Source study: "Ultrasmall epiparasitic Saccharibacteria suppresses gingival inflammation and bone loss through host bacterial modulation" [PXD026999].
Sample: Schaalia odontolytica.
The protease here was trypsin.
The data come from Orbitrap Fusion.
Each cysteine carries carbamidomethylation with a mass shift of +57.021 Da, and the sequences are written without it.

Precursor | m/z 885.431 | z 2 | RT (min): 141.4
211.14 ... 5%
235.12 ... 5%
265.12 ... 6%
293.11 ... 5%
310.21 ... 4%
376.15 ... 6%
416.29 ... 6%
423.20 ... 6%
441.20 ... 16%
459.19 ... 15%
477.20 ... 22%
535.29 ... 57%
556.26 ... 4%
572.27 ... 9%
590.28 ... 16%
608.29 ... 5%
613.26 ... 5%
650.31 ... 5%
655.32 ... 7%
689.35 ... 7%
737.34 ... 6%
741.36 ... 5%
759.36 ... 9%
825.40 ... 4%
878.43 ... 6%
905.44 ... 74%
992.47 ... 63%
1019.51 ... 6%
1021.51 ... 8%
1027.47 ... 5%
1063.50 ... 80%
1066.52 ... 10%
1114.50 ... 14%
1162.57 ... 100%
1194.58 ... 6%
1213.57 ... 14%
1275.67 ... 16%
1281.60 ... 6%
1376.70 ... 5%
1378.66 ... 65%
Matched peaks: {"535.29": "y5", "650.31": "y6 +D", "737.34": "y7 +S", "905.44": "y9 +PA", "992.47": "y10 +S", "1063.50": "y11 +A", "1162.57": "y12 +V", "1275.67": "y13 +I", "1376.70": "y14 +T", "293.11": "b2 +EY", "608.29": "b5 +TTI", "376.15": "b3-H2O", "477.20": "b4-H2O", "590.28": "b5-H2O", "689.35": "b6-H2O", "265.12": "a2"}
Proposed peptide: EYTTIVASPASDPAGYK (confidence 0.99)
Chemical formula: C79H120N18O28 | Monoisotopic mass: 1768.8519 Da | Explained intensity: 66% | Cleavages seen: 10 of 16 | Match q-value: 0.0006 | Protein match: ATP synthase subunit alpha (atpA, A0A6N2T8H2) | Residues: 232-248 | Peptide ends: one end was not made by the enzyme | Residues the ladder does not order: E1-Y2, P9-A10, P13-K17